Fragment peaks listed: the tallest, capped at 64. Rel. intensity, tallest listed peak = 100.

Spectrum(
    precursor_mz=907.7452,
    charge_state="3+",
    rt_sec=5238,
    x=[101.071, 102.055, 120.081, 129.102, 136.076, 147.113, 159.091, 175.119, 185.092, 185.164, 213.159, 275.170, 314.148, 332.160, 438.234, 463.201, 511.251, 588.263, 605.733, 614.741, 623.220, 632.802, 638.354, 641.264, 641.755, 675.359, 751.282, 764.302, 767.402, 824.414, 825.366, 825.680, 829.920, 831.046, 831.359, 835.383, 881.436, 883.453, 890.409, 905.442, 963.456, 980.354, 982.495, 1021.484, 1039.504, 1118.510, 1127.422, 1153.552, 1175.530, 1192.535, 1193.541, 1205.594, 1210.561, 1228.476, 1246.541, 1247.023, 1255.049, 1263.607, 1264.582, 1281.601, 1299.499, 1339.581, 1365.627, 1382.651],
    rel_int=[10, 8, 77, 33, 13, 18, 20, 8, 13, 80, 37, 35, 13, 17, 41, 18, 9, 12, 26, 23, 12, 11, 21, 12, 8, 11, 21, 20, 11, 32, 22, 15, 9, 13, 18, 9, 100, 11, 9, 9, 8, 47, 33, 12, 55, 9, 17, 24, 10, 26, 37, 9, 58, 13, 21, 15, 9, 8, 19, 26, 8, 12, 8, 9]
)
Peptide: VIPSFMC(+57.02)QGGDFTAGNGTGGESIYGAK [confident]
Theoretical neutral mass: 2720.2211 Da; Error: -2.7 ppm; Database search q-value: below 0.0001; Neutral mass: 2720.214 Da; Order not shown by the fragments: V1-I2, P3-M6, G9-D11, S22-I23, G25-A26
Assignments:
  147.11 y1
  275.17 y3
  438.23 y4
  638.35 y6
  767.40 y7
  824.41 y8
  881.44 y9
  982.50 y10
  1039.50 y11
  1153.55 y12
  1210.56 y13
  1281.60 y14
  1382.65 y15
  1255.05 y25^2+
  213.16 b2
  675.36 b6
  835.38 b7
  963.46 b8
  1192.54 b11
  1339.58 b12
  129.10 y1-H2O
  1021.48 y11-H2O
  511.25 y11-H2O^2+
  1193.54 y13-NH3
  1263.61 y14-H2O
  1264.58 y14-NH3
  632.80 y14-NH3^2+
  1365.63 y15-NH3
  1246.54 y25-NH3^2+
  185.16 a2
  185.09 PS internal
  314.15 PSF-H2O internal
  332.16 PSF internal
  463.20 PSFM internal
  101.07 imm Q
  102.06 imm E
  120.08 imm F
  136.08 imm Y

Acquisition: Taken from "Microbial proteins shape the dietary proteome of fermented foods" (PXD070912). Experimental condition: material: tempeh; extract: SDS lysate, S-Trap tryptic peptides. Digestion was done with trypsin. These are HCD spectra acquired on Orbitrap Exploris 480.